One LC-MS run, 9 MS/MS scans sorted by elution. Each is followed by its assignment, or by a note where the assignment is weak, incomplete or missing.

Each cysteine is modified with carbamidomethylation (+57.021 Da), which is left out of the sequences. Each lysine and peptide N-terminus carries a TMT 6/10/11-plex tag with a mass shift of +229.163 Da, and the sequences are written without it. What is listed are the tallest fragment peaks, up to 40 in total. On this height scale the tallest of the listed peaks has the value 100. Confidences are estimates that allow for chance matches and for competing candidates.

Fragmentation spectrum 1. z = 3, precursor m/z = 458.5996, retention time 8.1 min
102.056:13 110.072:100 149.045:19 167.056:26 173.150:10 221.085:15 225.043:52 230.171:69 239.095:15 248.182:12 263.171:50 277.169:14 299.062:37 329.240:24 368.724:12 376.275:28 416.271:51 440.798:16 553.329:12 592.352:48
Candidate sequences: {"VSHEVSEK at M+1": "95%"}
Ion assignments: y1+ (376.275), y3+ (592.352), b1+ (329.240), b2+ (416.271), b3+ (553.329), b3++ (277.169), imm E (102.056), imm H (110.072), whole tag (230.171)

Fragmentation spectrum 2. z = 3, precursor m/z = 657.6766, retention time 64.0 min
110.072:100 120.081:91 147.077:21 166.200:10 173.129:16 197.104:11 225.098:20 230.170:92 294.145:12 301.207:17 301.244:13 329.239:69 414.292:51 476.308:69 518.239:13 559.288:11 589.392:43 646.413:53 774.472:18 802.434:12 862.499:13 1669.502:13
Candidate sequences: {"VFLGQSIDNLHSHFQ": "99%"}
Ion assignments: y1+ (147.077), y2+ (294.145), y4+ (518.239), b1+ (329.239), b2+ (476.308), b3+ (589.392), b4+ (646.413), b5+ (774.472), a1+ (301.244), int(HS-CO) (197.104), int(HS) (225.098), imm H (110.072), imm F (120.081), whole tag (230.170)

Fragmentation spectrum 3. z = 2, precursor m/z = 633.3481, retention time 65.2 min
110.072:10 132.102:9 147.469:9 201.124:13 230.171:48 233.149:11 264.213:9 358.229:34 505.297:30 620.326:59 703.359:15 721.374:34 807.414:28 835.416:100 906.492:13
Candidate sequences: {"GAFDTNVVTL": "99%"}
Ion assignments: y1+ (132.102), y2+ (233.149), b2+ (358.229), b3+ (505.297), b4+ (620.326), b5+ (721.374), b6+ (835.416), b5-H2O+ (703.359), int(VT) (201.124), whole tag (230.171)

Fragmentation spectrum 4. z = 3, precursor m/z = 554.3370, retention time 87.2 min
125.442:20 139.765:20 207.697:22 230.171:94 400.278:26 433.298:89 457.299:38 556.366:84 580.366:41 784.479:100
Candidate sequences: {"AVGVIDLSPFGK": "99%"}
Ion assignments: y2+ (433.298), y3+ (580.366), b2+ (400.278), b3+ (457.299), b4+ (556.366), b6+ (784.479), whole tag (230.171)

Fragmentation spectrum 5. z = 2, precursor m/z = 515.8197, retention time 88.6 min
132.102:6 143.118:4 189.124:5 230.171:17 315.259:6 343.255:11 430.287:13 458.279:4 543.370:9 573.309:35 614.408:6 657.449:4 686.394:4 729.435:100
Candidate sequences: {"ISLADIVA": "70%", "ISLADLVA": "25%"}
The sequence fits with Ile and with Leu.
Ion assignments under the best match: y2+ (189.124), b1+ (343.255), b2+ (430.287), b3+ (543.370), b4+ (614.408), b5+ (729.435), a1+ (315.259), whole tag (230.171)

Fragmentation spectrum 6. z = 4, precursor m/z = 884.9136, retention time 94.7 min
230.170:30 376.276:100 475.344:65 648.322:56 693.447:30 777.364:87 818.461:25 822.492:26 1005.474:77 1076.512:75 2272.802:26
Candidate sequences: {"MSEAEIDALMQGQEDENGCVNYEAFVK at M+1": "85%", "something else": "15%"}
Ion assignments: y1+ (376.276), y2+ (475.344), y4+ (693.447), y5+ (822.492), b4+ (648.322), b5+ (777.364), b7+ (1005.474), b8+ (1076.512), whole tag (230.170)

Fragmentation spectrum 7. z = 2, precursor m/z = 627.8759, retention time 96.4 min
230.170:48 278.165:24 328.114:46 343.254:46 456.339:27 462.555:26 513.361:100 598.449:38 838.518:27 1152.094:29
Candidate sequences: {"LIGIPDDVIA": "70%", "something else": "30%"}
Ion assignments: b1+ (343.254), b2+ (456.339), b3+ (513.361), b6+ (838.518), int(PDD) (328.114), whole tag (230.170)

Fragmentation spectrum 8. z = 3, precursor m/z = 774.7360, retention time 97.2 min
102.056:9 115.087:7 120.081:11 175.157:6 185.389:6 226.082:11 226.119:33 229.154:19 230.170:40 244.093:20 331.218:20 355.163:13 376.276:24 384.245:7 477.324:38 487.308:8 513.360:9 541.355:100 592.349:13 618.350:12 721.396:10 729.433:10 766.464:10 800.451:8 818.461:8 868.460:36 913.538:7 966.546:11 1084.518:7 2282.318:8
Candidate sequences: {"TPLPQEAMNEIFEDTK at M+1": "75%", "TPLPQEAMN[Deamidated]EIFEDTK": "25%"}
The 1 Da shift has two readings: isotope or deamidation.
Ion assignments under the best match: y1+ (376.276), y2+ (477.324), y3+ (592.349), y4+ (721.396), y5+ (868.460), b1+ (331.218), b3+ (541.355), b5+ (766.464), b7+ (966.546), a3+ (513.360), int(NE-H2O) (226.082), int(PQ) (226.119), int(NE) (244.093), int(PQE) (355.163), imm E (102.056), imm F (120.081), whole tag (230.170)

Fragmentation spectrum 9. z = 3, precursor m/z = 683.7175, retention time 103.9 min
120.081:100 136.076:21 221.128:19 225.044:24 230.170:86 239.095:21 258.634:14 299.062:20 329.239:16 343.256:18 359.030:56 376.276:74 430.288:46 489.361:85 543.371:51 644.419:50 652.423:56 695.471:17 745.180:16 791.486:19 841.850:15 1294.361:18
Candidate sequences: {"LSITFNNETFYIK at M+1": "98%"}
Ion assignments: y1+ (376.276), y2+ (489.361), y3+ (652.423), b1+ (343.256), b2+ (430.288), b3+ (543.371), b4+ (644.419), b5+ (791.486), imm F (120.081), imm Y (136.076), whole tag (230.170)

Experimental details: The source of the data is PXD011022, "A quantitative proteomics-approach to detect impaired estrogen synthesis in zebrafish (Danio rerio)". Source organism: Danio rerio. Zebrafish were exposed for 21 days to the aromatase inhibitor fadrozole at 0, 0.1, 1 and 10 µg/L in a fish short-term reproduction assay to link aromatase inhibition with reproductive effects. Liver and gonad proteomes of each sex were quantified by TMT-6plex, with the dose groups and replicates pooled into one multiplexed run per tissue. Conditions of this sample: material: liver; time: 21 days exposure. Protease for the digest: trypsin. Instrument: Q Exactive.